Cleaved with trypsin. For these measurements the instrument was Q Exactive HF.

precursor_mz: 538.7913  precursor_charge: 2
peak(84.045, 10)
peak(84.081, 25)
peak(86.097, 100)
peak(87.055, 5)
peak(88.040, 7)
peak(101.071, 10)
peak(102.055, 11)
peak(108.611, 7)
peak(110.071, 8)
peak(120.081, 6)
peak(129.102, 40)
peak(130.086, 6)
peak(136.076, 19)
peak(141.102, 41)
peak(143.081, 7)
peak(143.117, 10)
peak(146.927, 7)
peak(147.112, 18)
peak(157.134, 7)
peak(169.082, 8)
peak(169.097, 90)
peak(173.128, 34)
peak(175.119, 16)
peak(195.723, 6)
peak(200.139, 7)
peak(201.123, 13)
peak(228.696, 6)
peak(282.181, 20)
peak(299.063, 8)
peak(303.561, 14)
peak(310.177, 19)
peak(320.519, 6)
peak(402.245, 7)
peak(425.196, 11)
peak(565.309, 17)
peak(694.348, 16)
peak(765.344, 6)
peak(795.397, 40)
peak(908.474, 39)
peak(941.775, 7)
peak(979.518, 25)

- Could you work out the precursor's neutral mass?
  It comes to 1075.568 Da, via (m/z − 1.00728) × 2.

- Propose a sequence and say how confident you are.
  PALTEYVQR, high

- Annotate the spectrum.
  84.045 is imm. E-H2O, 86.097 is imm. L/I, 101.071 is imm. Q, 102.055 is imm. E, 136.076 is imm. Y, 141.102 is a(2), 169.097 is b(2), 175.119 is y(1), 282.181 is b(3), 402.245 is y(3), 565.309 is y(4), 694.348 is y(5), 795.397 is y(6), 908.474 is y(7), 979.518 is y(8)